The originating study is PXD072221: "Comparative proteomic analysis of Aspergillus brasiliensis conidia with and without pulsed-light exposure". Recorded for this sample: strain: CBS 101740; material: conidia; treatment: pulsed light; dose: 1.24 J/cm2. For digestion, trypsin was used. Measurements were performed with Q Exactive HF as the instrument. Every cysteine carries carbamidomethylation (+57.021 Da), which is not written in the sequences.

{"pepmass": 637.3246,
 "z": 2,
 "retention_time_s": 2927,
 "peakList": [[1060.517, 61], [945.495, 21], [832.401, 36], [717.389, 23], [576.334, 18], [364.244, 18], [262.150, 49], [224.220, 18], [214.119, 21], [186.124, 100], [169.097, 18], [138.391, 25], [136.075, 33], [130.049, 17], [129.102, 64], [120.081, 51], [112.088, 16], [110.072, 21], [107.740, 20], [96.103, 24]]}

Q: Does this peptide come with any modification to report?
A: No, there is none to report.

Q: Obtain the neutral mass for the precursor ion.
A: M = (m/z − 1.00728) × 2 = 1272.635 Da.

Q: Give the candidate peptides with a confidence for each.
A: NVDLDVQLDSR
Reliability: almost certain

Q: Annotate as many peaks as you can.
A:
- 186.124: a2+
- 1060.517: y9+
- 262.150: y2+
- 832.401: y7+
- 717.389: y6+
- 214.119: b2+
- 945.495: y8+

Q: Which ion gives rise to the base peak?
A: m/z 186.124 is a2+: the first 2 residues (NV), charge 1+, minus CO.

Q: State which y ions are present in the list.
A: y2, y6, y7, y8 and y9.

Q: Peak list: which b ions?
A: b2.

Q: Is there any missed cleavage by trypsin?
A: Missed sites: 0.